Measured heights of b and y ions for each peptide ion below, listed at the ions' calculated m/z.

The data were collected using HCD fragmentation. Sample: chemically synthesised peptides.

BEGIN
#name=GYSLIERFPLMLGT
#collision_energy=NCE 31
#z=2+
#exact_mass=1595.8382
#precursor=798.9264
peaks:
120.066:12 <y1>
177.087:11 <y2>
221.092:14 <b2>
290.171:12 <y3>
308.124:29 <b3>
421.208:16 <b4>
421.212:16 <y4>
532.282:14 <b9^2>
532.284:14 <y9^2>
534.292:7 <b5>
534.296:7 <y5>
588.824:22 <b10^2>
588.826:22 <y10^2>
631.348:13 <y6>
654.344:23 <b11^2>
710.886:8 <b12^2>
778.417:6 <y7>
819.436:35 <b7>
934.518:15 <y8>
966.504:35 <b8>
1063.557:42 <b9>
1063.560:42 <y9>
1176.641:89 <b10>
1176.645:89 <y10>
1289.729:11 <y11>
1307.682:100 <b11>
1376.761:9 <y12>
1420.766:18 <b12>
END

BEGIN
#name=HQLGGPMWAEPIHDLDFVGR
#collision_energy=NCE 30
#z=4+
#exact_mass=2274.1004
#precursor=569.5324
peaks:
175.119:3 <y1>
218.619:2 <b4^2>
232.140:5 <y2>
266.125:10 <b2>
295.656:11 <b6^2>
331.209:5 <y3>
379.209:3 <b3>
436.230:3 <b4>
454.216:7 <b8^2>
478.277:17 <y4>
479.741:44 <y8^2>
489.734:1 <b9^2>
493.252:100 <b5>
536.283:6 <y9^2>
584.809:79 <y10^2>
590.305:3 <b6>
593.304:9 <y5>
649.330:11 <y11^2>
684.849:47 <y12^2>
706.388:12 <y6>
721.345:68 <b7>
777.889:43 <y13^2>
821.415:26 <y7>
843.409:5 <y14^2>
907.424:4 <b8>
958.474:22 <y8>
1071.558:5 <y9>
1168.611:15 <y10>
END

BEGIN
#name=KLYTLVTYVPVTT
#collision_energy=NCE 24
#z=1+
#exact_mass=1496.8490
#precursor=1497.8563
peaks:
417.234:1 <y4>
619.381:2 <b5>
718.450:8 <b6>
819.497:5 <b7>
982.561:16 <b8>
1081.629:100 <b9>
1178.682:1 <b10>
1277.750:5 <b11>
1378.798:7 <b12>
END

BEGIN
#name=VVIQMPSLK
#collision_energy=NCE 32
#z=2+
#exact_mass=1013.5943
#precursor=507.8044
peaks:
147.113:9 <y1>
199.144:53 <b2>
260.197:4 <y2>
312.228:3 <b3>
347.229:4 <y3>
352.194:1 <y6^2>
408.736:10 <y7^2>
444.282:61 <y4>
571.327:1 <b5>
575.322:44 <y5>
703.381:43 <y6>
816.465:100 <y7>
915.533:13 <y8>
END

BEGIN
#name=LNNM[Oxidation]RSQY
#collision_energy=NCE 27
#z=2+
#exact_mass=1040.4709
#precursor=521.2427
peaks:
182.081:42 <y1>
228.134:37 <b2>
310.140:11 <y2>
342.177:11 <b3>
366.677:13 <b6^2>
430.706:73 <b7^2>
464.701:22 <y7^2>
700.308:11 <y5>
732.346:18 <b6>
814.351:100 <y6>
860.404:24 <b7>
928.394:42 <y7>
END

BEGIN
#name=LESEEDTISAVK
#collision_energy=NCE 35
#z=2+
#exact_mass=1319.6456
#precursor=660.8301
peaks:
147.113:100 <y1>
243.134:89 <b2>
246.181:25 <y2>
317.218:23 <y3>
330.166:18 <b3>
404.250:49 <y4>
459.209:8 <b4>
496.251:8 <y9^2>
517.334:16 <y5>
604.288:11 <y11^2>
618.382:21 <y6>
733.409:31 <y7>
862.452:34 <y8>
991.494:18 <y9>
1078.526:70 <y10>
END

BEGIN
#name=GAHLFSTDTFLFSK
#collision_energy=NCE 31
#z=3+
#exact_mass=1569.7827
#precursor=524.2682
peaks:
147.113:32 <y1>
234.145:56 <y2>
266.125:39 <b3>
321.186:9 <y5^2>
371.710:10 <y6^2>
379.209:47 <b4>
381.213:83 <y3>
465.719:11 <b9^2>
494.297:100 <y4>
526.277:52 <b5>
613.309:32 <b6>
641.366:76 <y5>
714.357:10 <b7>
742.413:48 <y6>
829.384:27 <b8>
857.440:41 <y7>
930.432:16 <b9>
END

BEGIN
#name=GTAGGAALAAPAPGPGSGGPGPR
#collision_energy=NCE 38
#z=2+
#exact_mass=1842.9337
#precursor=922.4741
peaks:
159.076:3 <b2>
175.119:3 <y1>
230.114:3 <b3>
272.172:3 <y2>
287.135:2 <b4>
344.156:8 <b5>
415.194:14 <b6>
426.246:7 <y4>
483.267:12 <y5>
486.231:14 <b7>
540.289:6 <y6>
552.283:1 <y13^2>
599.315:7 <b8>
627.321:3 <y7>
670.352:3 <b9>
684.342:1 <y8>
781.395:8 <y9>
838.417:5 <y10>
935.469:33 <y11>
1006.506:6 <y12>
1103.559:100 <y13>
1174.596:31 <y14>
1245.633:29 <y15>
1358.718:10 <y16>
1429.755:5 <y17>
END

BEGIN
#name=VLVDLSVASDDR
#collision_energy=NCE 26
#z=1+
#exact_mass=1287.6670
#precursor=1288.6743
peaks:
175.119:46 <y1>
290.146:71 <y2>
405.173:4 <y3>
427.255:2 <b4>
492.205:3 <y4>
540.339:2 <b5>
563.242:5 <y5>
627.371:3 <b6>
749.342:5 <y7>
797.477:3 <b8>
862.427:100 <y8>
977.453:3 <y9>
999.536:2 <b10>
1114.563:4 <b11>
END

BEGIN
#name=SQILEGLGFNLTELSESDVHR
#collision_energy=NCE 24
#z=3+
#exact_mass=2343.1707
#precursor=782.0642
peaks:
216.098:100 <b2>
329.182:69 <b3>
442.266:18 <b4>
571.309:13 <b5>
741.414:8 <b7>
742.348:11 <y6>
773.878:9 <y13^2>
802.389:60 <y14^2>
829.380:17 <y7>
858.931:22 <y15^2>
887.442:90 <y16^2>
942.464:10 <y8>
951.963:87 <y17^2>
1008.505:96 <y18^2>
1065.047:65 <y19^2>
1172.554:19 <y10>
1285.638:13 <y11>
END